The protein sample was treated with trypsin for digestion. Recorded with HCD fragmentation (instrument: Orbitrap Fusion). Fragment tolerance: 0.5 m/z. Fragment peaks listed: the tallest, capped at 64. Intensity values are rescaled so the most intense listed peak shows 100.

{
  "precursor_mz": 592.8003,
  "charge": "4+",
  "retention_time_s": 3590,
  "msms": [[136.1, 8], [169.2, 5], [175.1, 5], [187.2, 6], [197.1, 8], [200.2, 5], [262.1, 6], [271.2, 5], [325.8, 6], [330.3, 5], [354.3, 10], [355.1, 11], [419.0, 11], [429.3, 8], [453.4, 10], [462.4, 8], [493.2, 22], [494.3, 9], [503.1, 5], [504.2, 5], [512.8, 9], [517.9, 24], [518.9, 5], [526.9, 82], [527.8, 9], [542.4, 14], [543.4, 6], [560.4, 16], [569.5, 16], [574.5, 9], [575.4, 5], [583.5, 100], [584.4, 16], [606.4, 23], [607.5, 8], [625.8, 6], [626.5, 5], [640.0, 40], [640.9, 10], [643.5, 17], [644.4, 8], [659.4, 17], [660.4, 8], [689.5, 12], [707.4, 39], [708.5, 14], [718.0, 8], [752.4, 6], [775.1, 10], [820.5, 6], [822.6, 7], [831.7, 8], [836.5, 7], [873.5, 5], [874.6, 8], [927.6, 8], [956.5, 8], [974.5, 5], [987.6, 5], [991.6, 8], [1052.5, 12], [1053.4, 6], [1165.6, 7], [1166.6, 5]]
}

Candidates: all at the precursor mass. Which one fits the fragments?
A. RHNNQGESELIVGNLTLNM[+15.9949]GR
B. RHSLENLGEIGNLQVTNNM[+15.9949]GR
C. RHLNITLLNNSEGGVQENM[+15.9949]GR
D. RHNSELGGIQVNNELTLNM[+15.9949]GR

Option A, RHNNQGESELIVGNLTLNM[+15.9949]GR.

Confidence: almost certain
Fragment assignments:
y1 175.1
b5^2 325.8
b6^2 or y6^2 354.3
b7^2 419.0
b8^2 462.4
y4 493.2
y4 M+1 494.3
b9^2 526.9
b10-18^2 574.5
b10^2 583.5
y5 606.4
y5 M+1 607.5
b11^2 640.0
b12^2 689.5
y6 or b6 707.4
b13^2 718.0
b14^2 775.1
y7 820.5
y15^2 or b15^2 831.7
b7 836.5
y9-17 974.5
y9 991.6
b9 1052.5
b9 M+1 1053.4
b10 1165.6
b10 M+1 1166.6